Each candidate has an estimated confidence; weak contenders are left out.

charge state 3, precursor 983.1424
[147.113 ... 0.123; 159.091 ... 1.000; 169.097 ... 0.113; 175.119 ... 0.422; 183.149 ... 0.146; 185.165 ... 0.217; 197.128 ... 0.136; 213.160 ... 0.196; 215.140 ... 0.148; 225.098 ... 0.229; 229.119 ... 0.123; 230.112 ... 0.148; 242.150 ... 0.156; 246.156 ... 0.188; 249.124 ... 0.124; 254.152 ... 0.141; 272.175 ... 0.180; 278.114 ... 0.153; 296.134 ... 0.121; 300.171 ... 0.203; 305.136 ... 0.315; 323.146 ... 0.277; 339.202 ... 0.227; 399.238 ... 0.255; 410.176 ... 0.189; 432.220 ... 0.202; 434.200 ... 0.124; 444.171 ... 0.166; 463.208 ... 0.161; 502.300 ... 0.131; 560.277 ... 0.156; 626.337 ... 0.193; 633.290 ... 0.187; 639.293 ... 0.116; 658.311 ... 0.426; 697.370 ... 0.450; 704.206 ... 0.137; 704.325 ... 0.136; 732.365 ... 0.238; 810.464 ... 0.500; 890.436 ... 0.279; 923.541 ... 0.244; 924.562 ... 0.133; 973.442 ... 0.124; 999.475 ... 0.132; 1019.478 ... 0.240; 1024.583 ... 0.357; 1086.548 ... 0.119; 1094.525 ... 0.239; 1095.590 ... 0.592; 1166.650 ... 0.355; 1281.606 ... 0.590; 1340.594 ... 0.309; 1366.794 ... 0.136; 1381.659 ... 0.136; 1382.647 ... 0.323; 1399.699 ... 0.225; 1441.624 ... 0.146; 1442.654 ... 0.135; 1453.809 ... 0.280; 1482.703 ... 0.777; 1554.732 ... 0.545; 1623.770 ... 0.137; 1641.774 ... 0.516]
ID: VLWLADCDVSDSSCSSLAATLLANHSLR
Confidence: 90%
Modified residues: none; Calculated monoisotopic mass: 2946.4215 Da; Mass error: -5.5 ppm; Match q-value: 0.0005; Protein: Ribonuclease inhibitor (RNH1, P13489); Residues: 374-401; Neutral mass: 2946.405 Da
Peak identities:
m/z 159.091: imm. W
m/z 175.119: y1
m/z 185.165: a2
m/z 213.160: b2
m/z 323.146: int(ANH)
m/z 399.238: b3
m/z 410.176: int(ANHS)
m/z 626.337: y5
m/z 697.370: y6
m/z 810.464: y7
m/z 923.541: y8
m/z 1024.583: y9
m/z 1166.650: y11
m/z 1366.794: y13
m/z 1453.809: y14

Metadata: Sample organism: Homo sapiens. Sample conditions: material: cells; extract: streptavidin pull-down of biotinylated proteins. Digestion was done with trypsin. Tandem mass spectra were obtained on Q Exactive HF. Charge deconvolution was applied to those fragments whose charge was readable.